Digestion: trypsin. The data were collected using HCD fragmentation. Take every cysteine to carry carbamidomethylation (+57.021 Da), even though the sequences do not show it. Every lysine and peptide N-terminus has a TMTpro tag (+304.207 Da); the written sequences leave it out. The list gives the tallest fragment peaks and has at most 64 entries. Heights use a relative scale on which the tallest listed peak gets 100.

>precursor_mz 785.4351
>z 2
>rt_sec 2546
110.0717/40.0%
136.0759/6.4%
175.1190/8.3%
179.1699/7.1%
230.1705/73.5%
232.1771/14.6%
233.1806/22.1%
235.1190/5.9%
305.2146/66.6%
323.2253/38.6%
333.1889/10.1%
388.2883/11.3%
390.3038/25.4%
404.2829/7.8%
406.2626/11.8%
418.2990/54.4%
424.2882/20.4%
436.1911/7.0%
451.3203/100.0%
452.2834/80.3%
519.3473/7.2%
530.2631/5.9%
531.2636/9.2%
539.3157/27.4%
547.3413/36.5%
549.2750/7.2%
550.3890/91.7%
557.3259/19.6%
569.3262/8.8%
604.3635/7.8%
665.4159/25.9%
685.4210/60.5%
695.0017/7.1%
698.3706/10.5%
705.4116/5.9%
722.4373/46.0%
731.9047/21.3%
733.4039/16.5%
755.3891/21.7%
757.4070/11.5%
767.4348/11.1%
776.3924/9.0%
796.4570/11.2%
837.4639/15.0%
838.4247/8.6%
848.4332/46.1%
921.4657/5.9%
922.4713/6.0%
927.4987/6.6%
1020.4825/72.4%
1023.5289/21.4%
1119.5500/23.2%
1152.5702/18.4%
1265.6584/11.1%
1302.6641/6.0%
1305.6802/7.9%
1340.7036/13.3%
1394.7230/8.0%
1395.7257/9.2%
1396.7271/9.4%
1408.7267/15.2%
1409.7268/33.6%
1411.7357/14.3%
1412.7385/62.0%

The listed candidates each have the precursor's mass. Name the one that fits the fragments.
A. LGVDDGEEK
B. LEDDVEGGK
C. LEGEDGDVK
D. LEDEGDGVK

C, peptide LEGEDGDVK. b and y ions matched in the spectrum: 4 for A, 6 for B, 14 for C and 10 for D.

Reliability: firm, 99%
Peak assignments:
305.2146  whole tag
390.3038  a1
418.2990  b1
451.3203  y1
519.3473  a2
547.3413  b2
550.3890  y2
604.3635  b3
665.4159  y3
705.4116  y4-NH3
722.4373  y4
733.4039  b4
837.4639  y5
848.4332  b5
1020.4825  b7
1023.5289  y7
1119.5500  b8
1152.5702  y8